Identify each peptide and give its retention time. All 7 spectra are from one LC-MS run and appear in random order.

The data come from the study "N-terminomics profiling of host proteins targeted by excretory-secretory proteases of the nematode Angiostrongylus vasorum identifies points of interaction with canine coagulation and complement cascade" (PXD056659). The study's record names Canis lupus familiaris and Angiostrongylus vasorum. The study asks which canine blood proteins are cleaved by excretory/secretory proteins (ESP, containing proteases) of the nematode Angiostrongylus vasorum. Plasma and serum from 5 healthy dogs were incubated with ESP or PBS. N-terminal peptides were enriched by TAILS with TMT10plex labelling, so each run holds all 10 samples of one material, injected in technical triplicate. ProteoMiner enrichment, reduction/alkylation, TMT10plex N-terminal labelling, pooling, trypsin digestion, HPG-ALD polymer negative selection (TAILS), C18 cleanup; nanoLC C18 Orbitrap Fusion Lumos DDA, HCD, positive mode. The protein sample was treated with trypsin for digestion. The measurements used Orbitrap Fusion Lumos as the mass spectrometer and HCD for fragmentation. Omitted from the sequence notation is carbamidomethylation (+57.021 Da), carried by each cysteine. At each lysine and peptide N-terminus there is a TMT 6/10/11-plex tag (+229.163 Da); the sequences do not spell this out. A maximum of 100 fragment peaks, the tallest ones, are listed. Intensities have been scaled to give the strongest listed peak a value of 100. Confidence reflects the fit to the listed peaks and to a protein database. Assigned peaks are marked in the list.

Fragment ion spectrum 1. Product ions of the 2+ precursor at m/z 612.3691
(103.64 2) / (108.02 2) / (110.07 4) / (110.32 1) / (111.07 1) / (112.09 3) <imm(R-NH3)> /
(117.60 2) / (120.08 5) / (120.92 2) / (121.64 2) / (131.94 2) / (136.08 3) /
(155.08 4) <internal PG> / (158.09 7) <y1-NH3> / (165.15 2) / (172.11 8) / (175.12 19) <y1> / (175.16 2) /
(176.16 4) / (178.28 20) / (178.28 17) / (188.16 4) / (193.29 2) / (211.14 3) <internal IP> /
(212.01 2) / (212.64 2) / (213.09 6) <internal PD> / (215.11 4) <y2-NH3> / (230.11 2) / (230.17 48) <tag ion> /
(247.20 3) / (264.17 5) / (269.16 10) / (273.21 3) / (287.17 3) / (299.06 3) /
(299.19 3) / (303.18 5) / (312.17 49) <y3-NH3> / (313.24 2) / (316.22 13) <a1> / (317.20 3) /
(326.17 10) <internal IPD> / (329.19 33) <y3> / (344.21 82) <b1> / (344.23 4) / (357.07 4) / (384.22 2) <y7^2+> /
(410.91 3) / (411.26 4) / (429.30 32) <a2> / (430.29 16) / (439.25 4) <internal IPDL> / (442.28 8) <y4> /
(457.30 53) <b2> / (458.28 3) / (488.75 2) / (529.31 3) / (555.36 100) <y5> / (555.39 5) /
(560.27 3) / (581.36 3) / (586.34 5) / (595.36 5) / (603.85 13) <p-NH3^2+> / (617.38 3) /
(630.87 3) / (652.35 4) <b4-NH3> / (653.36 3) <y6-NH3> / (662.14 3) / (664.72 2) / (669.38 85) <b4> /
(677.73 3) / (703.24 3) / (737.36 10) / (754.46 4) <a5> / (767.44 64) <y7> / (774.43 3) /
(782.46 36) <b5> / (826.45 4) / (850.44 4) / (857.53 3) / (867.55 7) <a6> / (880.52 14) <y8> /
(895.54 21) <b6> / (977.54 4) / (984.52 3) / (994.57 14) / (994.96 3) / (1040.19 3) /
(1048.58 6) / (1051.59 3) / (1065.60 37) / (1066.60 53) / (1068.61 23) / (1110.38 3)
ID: NIPDLLPGR - high
Eluted at 82.6 min

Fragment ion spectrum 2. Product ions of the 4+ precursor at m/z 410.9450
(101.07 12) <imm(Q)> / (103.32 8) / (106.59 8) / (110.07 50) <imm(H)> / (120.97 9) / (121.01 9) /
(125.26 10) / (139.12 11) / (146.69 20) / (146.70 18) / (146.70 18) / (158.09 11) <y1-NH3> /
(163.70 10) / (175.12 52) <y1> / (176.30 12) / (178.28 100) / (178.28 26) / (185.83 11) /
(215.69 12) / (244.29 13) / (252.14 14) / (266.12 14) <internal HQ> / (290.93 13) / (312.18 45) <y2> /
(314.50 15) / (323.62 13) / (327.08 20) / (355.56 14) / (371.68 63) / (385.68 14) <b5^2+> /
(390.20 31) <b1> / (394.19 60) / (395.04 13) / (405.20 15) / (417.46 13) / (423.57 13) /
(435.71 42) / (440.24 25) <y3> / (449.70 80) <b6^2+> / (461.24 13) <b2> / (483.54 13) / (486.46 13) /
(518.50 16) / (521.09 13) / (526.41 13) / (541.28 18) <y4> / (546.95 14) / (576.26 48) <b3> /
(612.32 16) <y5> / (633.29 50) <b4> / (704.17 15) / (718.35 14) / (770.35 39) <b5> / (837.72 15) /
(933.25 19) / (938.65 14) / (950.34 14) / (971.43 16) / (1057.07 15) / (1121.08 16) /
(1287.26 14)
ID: CADGHQMATQHR - high
Eluted at 17.2 min

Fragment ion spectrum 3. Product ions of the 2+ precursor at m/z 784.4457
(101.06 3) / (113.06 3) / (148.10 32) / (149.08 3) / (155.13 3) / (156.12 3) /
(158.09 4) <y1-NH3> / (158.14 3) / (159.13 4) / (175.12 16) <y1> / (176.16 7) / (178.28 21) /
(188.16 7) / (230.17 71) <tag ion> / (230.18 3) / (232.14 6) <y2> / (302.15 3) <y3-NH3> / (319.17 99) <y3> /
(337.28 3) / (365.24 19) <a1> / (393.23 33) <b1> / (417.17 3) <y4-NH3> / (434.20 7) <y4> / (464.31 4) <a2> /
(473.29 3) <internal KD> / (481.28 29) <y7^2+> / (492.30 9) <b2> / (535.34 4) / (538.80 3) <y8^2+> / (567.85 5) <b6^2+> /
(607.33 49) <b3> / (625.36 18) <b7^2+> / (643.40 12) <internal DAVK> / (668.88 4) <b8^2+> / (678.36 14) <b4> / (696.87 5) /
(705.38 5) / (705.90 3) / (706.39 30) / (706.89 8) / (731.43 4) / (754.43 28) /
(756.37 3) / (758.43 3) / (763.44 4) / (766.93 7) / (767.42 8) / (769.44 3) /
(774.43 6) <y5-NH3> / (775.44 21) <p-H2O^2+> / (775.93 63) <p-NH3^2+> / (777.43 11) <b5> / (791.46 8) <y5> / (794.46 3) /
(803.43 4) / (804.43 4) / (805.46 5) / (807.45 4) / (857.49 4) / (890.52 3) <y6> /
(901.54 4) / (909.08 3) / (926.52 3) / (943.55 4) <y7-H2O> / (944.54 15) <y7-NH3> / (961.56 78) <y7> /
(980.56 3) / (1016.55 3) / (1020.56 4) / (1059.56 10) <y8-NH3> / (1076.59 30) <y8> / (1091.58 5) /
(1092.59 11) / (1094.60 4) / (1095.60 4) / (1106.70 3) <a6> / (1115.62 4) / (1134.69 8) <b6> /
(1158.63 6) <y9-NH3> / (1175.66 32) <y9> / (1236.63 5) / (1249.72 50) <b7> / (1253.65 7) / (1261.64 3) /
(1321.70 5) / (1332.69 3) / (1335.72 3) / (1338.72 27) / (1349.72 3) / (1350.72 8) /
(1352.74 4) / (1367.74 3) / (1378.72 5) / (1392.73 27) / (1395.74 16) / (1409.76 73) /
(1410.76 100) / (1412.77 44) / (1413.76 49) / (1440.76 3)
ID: YVDAVKDSGR - high
Eluted at 49.3 min

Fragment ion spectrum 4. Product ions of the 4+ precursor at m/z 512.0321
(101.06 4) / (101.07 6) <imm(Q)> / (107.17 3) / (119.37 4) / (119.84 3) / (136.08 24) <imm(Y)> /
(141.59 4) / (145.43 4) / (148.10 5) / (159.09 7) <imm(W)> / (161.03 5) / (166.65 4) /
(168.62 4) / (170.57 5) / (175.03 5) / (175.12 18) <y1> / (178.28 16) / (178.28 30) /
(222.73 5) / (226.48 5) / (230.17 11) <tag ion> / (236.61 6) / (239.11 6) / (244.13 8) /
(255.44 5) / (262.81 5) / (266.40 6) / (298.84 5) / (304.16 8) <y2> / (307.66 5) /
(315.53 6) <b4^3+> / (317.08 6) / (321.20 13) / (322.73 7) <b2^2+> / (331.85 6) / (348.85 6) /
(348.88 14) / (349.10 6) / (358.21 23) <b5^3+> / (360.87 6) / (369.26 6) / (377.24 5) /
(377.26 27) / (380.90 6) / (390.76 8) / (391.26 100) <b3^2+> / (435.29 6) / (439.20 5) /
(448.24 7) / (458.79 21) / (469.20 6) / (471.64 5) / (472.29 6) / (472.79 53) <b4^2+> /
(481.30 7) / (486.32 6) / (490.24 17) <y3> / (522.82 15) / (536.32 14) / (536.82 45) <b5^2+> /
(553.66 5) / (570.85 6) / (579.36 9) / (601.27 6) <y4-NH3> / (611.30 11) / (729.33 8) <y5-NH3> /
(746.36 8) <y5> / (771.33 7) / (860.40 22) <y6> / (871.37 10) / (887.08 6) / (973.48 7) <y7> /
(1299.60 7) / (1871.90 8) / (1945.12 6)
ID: GKHYQINQQWER - high
Eluted at 47.8 min

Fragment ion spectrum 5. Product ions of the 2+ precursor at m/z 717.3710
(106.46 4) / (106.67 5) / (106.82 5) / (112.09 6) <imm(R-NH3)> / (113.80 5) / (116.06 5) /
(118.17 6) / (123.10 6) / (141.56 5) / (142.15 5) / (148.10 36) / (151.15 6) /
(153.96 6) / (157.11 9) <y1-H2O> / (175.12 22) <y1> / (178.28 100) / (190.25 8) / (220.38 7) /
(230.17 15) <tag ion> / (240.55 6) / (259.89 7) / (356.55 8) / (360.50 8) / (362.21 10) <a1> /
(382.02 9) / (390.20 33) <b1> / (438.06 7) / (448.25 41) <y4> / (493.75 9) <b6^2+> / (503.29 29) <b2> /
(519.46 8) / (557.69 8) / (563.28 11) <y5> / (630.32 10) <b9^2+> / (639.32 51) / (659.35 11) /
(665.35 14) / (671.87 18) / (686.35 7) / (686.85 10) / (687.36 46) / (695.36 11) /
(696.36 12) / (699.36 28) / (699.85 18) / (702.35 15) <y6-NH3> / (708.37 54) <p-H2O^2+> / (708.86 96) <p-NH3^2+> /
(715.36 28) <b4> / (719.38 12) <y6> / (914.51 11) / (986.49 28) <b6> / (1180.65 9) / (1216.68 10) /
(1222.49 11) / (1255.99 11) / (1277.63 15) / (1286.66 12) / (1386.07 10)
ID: CLPDRDTATR - high
Eluted at 33.4 min

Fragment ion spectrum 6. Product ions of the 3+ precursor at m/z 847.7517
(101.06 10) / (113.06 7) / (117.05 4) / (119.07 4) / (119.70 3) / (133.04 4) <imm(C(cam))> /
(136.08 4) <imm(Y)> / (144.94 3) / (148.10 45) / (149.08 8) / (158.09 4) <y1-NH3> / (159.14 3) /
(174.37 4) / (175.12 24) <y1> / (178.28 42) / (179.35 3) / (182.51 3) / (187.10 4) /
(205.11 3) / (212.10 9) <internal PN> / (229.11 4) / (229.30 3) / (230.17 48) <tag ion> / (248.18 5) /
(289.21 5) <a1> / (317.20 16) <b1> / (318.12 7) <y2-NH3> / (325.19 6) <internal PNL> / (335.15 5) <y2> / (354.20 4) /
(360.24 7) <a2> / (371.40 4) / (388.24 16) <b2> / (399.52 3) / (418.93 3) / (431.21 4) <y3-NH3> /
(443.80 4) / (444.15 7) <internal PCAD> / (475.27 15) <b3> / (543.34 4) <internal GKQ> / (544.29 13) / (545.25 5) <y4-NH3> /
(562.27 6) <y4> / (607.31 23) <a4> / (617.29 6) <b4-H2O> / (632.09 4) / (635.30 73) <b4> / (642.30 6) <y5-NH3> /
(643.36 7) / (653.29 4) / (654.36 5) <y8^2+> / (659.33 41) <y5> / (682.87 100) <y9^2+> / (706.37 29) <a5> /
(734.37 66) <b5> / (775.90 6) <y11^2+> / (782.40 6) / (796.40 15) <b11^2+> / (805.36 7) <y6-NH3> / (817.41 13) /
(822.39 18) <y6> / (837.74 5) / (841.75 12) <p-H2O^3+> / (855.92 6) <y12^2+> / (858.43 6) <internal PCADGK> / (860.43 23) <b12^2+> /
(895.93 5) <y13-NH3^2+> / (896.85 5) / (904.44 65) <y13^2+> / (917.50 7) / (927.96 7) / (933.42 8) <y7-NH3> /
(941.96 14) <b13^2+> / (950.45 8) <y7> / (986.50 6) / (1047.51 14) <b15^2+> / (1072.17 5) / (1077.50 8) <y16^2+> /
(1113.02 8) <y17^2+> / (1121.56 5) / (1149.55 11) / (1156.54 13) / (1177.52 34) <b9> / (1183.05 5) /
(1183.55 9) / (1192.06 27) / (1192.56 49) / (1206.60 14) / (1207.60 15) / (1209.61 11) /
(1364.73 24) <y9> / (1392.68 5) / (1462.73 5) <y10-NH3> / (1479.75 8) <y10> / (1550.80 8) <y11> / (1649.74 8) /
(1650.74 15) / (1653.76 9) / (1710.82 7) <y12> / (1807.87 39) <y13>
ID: SASCVPCADGKQYPNLCR - high
Eluted at 58.6 min

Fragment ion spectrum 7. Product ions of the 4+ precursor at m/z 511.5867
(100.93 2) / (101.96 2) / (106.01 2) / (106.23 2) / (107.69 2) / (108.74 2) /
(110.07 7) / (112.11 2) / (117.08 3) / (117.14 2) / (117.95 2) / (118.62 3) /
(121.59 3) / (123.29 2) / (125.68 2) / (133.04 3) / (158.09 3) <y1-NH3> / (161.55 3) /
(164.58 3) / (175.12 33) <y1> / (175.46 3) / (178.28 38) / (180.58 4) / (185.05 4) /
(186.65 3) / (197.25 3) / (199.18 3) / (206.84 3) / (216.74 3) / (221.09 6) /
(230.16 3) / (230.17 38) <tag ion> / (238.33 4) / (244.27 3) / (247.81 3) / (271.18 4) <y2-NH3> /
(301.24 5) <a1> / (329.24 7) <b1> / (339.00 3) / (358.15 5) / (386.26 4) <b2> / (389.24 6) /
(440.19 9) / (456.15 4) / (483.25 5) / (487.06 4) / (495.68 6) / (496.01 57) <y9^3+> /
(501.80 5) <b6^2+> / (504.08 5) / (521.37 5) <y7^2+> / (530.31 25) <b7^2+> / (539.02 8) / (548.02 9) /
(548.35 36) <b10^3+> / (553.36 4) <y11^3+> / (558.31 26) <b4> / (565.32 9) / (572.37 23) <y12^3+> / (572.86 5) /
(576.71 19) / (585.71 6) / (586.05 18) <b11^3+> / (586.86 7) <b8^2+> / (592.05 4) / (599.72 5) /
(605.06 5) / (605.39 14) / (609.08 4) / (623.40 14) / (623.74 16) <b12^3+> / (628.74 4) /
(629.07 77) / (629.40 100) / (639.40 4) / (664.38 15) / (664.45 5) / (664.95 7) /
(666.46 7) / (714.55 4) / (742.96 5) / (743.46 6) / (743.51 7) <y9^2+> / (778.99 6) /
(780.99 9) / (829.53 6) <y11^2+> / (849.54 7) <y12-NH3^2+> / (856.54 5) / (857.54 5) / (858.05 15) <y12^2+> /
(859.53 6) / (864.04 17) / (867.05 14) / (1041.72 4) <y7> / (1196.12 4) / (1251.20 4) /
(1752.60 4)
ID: VGGN[+0.9840]SKGILKILR - high
Eluted at 82.6 min